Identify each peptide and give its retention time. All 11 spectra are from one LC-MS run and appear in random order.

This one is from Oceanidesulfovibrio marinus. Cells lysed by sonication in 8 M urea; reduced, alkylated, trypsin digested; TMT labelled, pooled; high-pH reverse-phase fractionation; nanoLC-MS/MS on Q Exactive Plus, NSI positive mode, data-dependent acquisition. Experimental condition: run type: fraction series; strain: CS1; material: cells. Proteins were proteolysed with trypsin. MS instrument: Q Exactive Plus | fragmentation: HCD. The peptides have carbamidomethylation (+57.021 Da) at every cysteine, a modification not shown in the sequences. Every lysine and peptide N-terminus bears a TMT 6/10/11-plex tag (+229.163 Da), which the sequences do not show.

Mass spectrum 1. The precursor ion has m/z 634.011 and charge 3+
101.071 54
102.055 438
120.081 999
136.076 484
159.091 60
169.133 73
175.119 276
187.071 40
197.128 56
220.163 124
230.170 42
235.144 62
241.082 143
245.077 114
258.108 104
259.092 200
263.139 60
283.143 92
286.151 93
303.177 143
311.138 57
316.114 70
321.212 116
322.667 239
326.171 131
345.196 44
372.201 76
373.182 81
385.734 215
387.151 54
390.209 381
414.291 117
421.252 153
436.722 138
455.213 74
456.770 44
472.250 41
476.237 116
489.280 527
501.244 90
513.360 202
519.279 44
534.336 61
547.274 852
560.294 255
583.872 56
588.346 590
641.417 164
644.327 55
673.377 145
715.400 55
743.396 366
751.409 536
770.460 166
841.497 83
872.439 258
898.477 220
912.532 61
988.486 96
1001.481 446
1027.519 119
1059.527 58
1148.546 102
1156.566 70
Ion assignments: 101.071 [imm Q], 102.055 [imm E], 159.091 [imm W], 175.119 [y(1)], 230.170 [cleaved tag], 286.151 [y(2)-NH3], 303.177 [y(2)], 414.291 [b(2)], 513.360 [b(3)], 560.294 [y(4)], 641.417 [b(4)], 673.377 [y(5)], 770.460 [b(5)], 841.497 [b(6)], 912.532 [b(7)], 988.486 [y(8)], 1059.527 [y(9)]
Likeliest peptide: AIVQEAADEAIAWQR
Posterior probability: 99%
RT (min): 46.4

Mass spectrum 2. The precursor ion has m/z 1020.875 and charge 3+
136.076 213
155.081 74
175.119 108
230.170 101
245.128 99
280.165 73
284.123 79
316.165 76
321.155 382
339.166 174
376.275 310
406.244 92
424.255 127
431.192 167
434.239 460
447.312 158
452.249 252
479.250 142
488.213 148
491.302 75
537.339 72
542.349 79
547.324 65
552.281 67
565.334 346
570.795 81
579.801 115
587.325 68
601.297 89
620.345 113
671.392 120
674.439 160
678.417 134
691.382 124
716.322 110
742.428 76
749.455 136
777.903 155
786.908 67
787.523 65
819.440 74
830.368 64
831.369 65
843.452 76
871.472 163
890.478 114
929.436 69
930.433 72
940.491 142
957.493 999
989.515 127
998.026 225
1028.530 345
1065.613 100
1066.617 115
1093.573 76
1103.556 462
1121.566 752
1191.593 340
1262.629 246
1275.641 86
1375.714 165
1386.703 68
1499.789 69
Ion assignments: 136.076 [imm Y], 155.081 [int PG], 175.119 [y(1)], 230.170 [cleaved tag], 339.166 [int PGPS], 452.249 [int PGPSL], 479.250 [y(8)²⁺], 542.349 [b(3)], 565.334 [int PGPSLI], 587.325 [y(5)], 671.392 [b(4)], 742.428 [b(5)], 871.472 [b(6)], 940.491 [b(7)-H2O], 957.493 [y(8)], 1028.530 [y(9)], 1093.573 [a(8)], 1103.556 [b(8)-H2O], 1121.566 [b(8)], 1191.593 [y(10)], 1262.629 [y(11)], 1275.641 [b(10)], 1375.714 [y(12)]
Likeliest peptide: AIQEAESYPGPSLIIAYAPCINQGIR
Posterior probability: 99%
Likely also present: AQIENTGNTLDLPEGPATWVPASDEAGLLAQAEDK/4 at m/z 1020.78, with 376.275 [y(1)], 491.302 [y(2)], 620.345 [y(3)], 691.382 [y(4)], 819.440 [y(5)], 890.478 [y(6)], 1386.703 [b(11)], 1499.789 [b(12)]
RT (min): 55.9

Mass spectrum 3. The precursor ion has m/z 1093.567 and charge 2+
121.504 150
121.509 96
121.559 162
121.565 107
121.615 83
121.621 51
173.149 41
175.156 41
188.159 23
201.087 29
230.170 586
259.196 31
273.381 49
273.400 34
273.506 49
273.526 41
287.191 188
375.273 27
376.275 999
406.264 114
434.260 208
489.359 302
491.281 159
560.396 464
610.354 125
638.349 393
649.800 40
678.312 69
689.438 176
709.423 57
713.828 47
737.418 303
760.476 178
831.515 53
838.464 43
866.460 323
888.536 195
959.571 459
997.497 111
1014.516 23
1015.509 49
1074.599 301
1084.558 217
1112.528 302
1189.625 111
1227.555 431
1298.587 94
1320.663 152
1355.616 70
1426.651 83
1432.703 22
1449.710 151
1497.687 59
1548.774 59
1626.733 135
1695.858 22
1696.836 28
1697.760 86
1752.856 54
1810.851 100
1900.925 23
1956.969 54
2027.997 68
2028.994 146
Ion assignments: 201.087 [int AE], 230.170 [cleaved tag], 259.196 [a(1)], 287.191 [b(1)], 376.275 [y(1)], 406.264 [a(2)], 434.260 [b(2)], 489.359 [y(2)], 491.281 [b(3)], 560.396 [y(3)], 610.354 [a(4)], 638.349 [b(4)], 689.438 [y(4)], 709.423 [a(5)], 737.418 [b(5)], 760.476 [y(5)], 831.515 [y(6)], 838.464 [a(6)], 866.460 [b(6)], 888.536 [y(7)], 959.571 [y(8)], 997.497 [b(7)], 1074.599 [y(9)], 1084.558 [prec-H2O²⁺], 1112.528 [b(8)], 1189.625 [y(10)], 1227.555 [b(9)], 1298.587 [b(10)], 1320.663 [y(11)], 1355.616 [b(11)], 1426.651 [b(12)], 1449.710 [y(12)], 1497.687 [b(13)], 1548.774 [y(13)], 1626.733 [b(14)], 1695.858 [y(14)], 1697.760 [b(15)], 1752.856 [y(15)], 1810.851 [b(16)]
Likeliest peptide: GFGFVEMDDAGAAEAIK
Posterior probability: 99%
RT (min): 49.7

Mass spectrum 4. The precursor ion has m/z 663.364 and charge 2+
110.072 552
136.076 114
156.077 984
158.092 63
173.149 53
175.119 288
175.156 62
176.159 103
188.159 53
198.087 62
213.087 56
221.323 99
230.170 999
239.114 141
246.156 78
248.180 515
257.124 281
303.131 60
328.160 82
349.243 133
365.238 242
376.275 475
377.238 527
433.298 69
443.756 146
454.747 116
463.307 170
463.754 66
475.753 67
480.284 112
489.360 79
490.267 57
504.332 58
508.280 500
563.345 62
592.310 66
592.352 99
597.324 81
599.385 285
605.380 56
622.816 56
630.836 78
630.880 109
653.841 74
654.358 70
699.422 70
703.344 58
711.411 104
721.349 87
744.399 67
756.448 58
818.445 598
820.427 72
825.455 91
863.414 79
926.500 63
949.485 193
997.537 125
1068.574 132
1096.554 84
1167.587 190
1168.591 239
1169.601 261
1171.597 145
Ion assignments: 230.170 [cleaved tag], 349.243 [a(1)], 376.275 [y(1)], 377.238 [b(1)], 463.307 [y(2)], 480.284 [a(2)], 490.267 [b(2)-H2O], 508.280 [b(2)], 592.352 [y(3)], 654.358 [prec-H2O²⁺], 818.445 [y(5)], 863.414 [b(5)], 949.485 [y(6)]
Likeliest peptide: FMPEESK
Posterior probability: 98%
RT (min): 31.4

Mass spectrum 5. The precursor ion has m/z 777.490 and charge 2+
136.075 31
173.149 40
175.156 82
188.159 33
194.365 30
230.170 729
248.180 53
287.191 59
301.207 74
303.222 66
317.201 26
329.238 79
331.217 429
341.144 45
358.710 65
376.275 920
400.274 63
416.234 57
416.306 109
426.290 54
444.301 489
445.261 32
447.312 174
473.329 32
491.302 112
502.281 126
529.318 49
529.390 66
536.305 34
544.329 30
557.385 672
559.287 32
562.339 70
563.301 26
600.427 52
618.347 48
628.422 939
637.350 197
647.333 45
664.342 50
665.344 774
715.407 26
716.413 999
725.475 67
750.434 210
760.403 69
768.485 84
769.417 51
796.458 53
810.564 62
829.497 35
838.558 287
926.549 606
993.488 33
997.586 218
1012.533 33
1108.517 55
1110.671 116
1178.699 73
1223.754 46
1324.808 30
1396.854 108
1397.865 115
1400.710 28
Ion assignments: 230.170 [cleaved tag], 303.222 [a(1)], 331.217 [b(1)], 341.144 [int PQD], 376.275 [y(1)], 416.306 [a(2)], 426.290 [b(2)-H2O], 444.301 [b(2)], 491.302 [y(2)], 529.390 [a(3)], 557.385 [b(3)], 600.427 [a(4)], 628.422 [b(4)], 716.413 [y(4)], 725.475 [b(5)], 768.485 [prec-H2O²⁺], 810.564 [a(6)], 829.497 [y(5)], 838.558 [b(6)], 926.549 [y(6)], 997.586 [y(7)], 1110.671 [y(8)], 1178.699 [b(9)], 1223.754 [y(9)]
Likeliest peptide: TILAPIPQDK
Posterior probability: 99%
Likely also present: SQVTDFLCK/2 at m/z 778.43, with 445.261 [b(2)], 536.305 [y(2)], 544.329 [b(3)], 760.403 [b(5)], 796.458 [y(4)], 1012.533 [y(6)]
RT (min): 40.4

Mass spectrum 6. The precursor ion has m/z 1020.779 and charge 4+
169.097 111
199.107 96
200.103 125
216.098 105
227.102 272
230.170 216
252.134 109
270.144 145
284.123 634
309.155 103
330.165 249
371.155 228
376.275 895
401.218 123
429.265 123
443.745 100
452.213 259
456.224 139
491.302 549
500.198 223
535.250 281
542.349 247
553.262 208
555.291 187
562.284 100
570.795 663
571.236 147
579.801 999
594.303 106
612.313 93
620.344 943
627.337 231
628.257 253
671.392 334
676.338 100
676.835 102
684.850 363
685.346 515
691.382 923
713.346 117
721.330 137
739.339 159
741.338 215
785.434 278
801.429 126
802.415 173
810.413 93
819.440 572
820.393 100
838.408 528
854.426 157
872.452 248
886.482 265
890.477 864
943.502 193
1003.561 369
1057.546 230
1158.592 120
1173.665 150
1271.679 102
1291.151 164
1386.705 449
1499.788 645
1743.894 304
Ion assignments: 169.097 [int PA], 199.107 [int PE-CO], 200.103 [int AQ], 216.098 [int NT], 227.102 [int PE], 230.170 [cleaved tag], 252.134 [int PAT-H2O], 270.144 [int PAT], 284.123 [int PEG], 330.165 [int TLD], 371.155 [int PASD], 376.275 [y(1)], 401.218 [y(5)-H2O²⁺], 429.265 [b(2)], 452.213 [int PEGPA], 456.224 [int PATW], 491.302 [y(2)], 500.198 [int PASDE], 542.349 [b(3)], 553.262 [int PEGPAT], 555.291 [int PATWV], 571.236 [int PASDEA], 620.344 [y(3)], 671.392 [b(4)], 691.382 [y(4)], 785.434 [b(5)], 801.429 [y(5)-H2O], 802.415 [y(5)-NH3], 819.440 [y(5)], 872.452 [y(15)²⁺], 886.482 [b(6)], 890.477 [y(6)], 943.502 [b(7)], 1003.561 [y(7)], 1057.546 [b(8)], 1158.592 [b(9)], 1173.665 [y(9)], 1271.679 [b(10)], 1291.151 [y(23)²⁺], 1386.705 [b(11)], 1499.788 [b(12)], 1743.894 [y(15)]
Likeliest peptide: AQIENTGNTLDLPEGPATWVPASDEAGLLAQAEDK
Posterior probability: 99%
RT (min): 55.5

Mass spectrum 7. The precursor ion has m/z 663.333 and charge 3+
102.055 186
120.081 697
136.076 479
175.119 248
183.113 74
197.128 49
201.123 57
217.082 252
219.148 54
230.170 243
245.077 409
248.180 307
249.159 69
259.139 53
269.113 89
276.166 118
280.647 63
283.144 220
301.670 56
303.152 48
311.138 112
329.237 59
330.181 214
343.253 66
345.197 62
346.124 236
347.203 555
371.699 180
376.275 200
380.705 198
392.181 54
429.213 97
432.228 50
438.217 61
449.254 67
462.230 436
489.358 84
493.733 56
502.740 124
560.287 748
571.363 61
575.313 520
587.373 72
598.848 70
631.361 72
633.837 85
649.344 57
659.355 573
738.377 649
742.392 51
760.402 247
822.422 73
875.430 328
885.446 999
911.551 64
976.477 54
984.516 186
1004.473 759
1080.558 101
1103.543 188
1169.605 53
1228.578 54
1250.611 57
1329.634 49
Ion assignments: 102.055 [imm E], 120.081 [imm F], 136.076 [imm Y], 175.119 [y(1)], 183.113 [int VT-H2O], 201.123 [int VT], 217.082 [int TD], 230.170 [cleaved tag], 245.077 [int DE], 259.139 [y(2)-NH3], 276.166 [y(2)], 283.144 [int FY-CO], 311.138 [int FY], 345.197 [b(1)], 346.124 [int TDE], 347.203 [y(3)], 392.181 [int YLD], 432.228 [b(2)], 462.230 [y(4)], 560.287 [b(3)], 575.313 [y(5)], 631.361 [a(4)], 659.355 [b(4)], 738.377 [y(6)], 742.392 [b(5)-H2O], 760.402 [b(5)], 875.430 [b(6)], 885.446 [y(7)], 976.477 [a(7)], 984.516 [y(8)], 1004.473 [b(7)], 1103.543 [b(8)], 1228.578 [y(10)], 1250.611 [b(9)], 1329.634 [y(11)]
Likeliest peptide: DSQVTDEVFYLDATR
Posterior probability: 99%
RT (min): 42.3

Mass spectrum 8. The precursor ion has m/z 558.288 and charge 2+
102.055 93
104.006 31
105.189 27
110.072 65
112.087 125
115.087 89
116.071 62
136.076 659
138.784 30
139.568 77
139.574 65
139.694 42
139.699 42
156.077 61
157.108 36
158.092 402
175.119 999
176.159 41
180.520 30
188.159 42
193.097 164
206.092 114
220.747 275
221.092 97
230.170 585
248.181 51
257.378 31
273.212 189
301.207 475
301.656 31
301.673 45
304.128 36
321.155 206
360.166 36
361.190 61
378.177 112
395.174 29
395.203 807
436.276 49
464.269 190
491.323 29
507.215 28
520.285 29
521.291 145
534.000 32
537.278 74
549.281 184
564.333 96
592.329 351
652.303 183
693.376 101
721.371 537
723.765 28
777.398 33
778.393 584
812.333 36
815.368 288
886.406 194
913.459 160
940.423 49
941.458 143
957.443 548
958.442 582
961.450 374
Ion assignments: 102.055 [imm E], 112.087 [imm R-NH3], 136.076 [imm Y], 157.108 [y(1)-H2O], 158.092 [y(1)-NH3], 175.119 [y(1)], 193.097 [int YG-CO], 221.092 [int YG], 230.170 [cleaved tag], 273.212 [a(1)], 301.207 [b(1)], 321.155 [y(2)-NH3], 378.177 [y(3)-NH3], 395.203 [y(3)], 436.276 [a(2)], 464.269 [b(2)], 507.215 [y(4)-NH3], 521.291 [b(3)], 549.281 [prec-H2O²⁺], 564.333 [a(4)], 592.329 [b(4)], 652.303 [y(6)], 693.376 [a(5)], 721.371 [b(5)], 778.393 [b(6)], 815.368 [y(7)], 913.459 [a(7)], 941.458 [b(7)]
Likeliest peptide: AYGAEGYR
Posterior probability: 99%
RT (min): 13.9

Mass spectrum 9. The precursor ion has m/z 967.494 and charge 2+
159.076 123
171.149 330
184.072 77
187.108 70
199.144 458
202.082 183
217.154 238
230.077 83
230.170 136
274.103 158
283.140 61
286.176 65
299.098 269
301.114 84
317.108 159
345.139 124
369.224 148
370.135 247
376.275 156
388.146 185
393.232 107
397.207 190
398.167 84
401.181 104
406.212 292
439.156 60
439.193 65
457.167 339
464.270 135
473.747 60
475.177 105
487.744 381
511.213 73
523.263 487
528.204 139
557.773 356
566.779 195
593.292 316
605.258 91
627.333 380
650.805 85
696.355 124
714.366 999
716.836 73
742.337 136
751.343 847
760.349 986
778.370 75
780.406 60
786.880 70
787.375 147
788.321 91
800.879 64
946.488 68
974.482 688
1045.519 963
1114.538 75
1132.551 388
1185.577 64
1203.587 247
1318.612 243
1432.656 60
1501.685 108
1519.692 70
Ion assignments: 199.144 [y(2)-H2O], 217.154 [y(2)], 230.170 [cleaved tag], 274.103 [int SAD], 286.176 [int SVV], 299.098 [int DNS-H2O], 301.114 [int ADN], 317.108 [int DNS], 345.139 [int ASAD], 388.146 [int SADN], 393.232 [b(1)], 464.270 [b(2)], 605.258 [int PYASAD], 627.333 [b(3)], 696.355 [b(4)-H2O], 714.366 [b(4)], 946.488 [a(6)], 974.482 [b(6)], 1045.519 [b(7)], 1114.538 [b(8)-H2O], 1132.551 [b(8)], 1185.577 [b(9)-H2O], 1203.587 [b(9)], 1318.612 [b(10)], 1432.656 [b(11)], 1501.685 [b(12)-H2O], 1519.692 [b(12)]
Likeliest peptide: YAYSPYASADNSVVVV
Posterior probability: 99%
RT (min): 46.9

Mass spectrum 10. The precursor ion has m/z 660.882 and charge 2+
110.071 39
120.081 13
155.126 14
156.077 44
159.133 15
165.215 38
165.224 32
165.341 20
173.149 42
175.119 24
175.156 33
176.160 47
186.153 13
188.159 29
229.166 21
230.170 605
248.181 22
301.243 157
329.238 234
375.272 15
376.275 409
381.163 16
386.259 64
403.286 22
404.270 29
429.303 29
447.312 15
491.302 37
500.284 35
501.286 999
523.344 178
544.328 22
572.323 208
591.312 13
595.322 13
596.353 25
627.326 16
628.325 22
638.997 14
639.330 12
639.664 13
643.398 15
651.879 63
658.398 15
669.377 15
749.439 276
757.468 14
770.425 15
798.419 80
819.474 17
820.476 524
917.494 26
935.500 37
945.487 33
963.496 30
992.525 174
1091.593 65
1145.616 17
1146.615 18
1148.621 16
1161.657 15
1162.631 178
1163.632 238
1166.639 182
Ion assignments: 120.081 [imm F], 230.170 [cleaved tag], 301.243 [a(1)], 329.238 [b(1)], 376.275 [y(1)], 386.259 [b(2)], 501.286 [b(3)], 523.344 [y(2)], 544.328 [a(4)], 572.323 [b(4)], 651.879 [prec-H2O²⁺], 669.377 [b(5)], 749.439 [y(4)], 770.425 [a(6)], 798.419 [b(6)], 820.476 [y(5)], 917.494 [y(6)-H2O], 935.500 [y(6)], 945.487 [b(7)], 992.525 [y(7)]
Likeliest peptide: VGDAPEFK
Posterior probability: 99%
RT (min): 29.8

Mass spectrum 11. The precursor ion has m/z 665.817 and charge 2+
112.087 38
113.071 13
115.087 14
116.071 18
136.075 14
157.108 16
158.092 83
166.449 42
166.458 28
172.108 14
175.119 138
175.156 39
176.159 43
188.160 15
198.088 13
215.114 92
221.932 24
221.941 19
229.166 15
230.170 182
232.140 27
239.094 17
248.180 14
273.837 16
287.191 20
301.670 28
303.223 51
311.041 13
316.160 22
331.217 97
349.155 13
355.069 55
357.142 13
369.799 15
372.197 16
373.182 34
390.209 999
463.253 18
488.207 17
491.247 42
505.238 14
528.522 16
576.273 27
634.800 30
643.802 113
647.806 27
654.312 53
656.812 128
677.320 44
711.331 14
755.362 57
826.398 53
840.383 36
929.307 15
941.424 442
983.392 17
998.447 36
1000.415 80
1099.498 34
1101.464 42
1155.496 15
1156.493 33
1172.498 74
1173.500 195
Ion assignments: 112.087 [imm R-NH3], 136.075 [imm Y], 157.108 [y(1)-H2O], 158.092 [y(1)-NH3], 175.119 [y(1)], 215.114 [y(2)-NH3], 230.170 [cleaved tag], 232.140 [y(2)], 303.223 [a(1)], 316.160 [y(3)-NH3], 331.217 [b(1)], 372.197 [y(4)-H2O], 373.182 [y(4)-NH3], 390.209 [y(4)], 463.253 [a(2)], 488.207 [y(5)-NH3], 491.247 [b(2)], 505.238 [y(5)], 576.273 [y(6)], 654.312 [b(3)], 656.812 [prec-H2O²⁺], 677.320 [y(7)], 755.362 [b(4)], 826.398 [b(5)], 840.383 [y(8)], 941.424 [b(6)], 983.392 [y(9)-NH3], 998.447 [b(7)], 1000.415 [y(9)], 1099.498 [b(8)]
Likeliest peptide: TCYTADGTGR
Posterior probability: 99%
RT (min): 10.6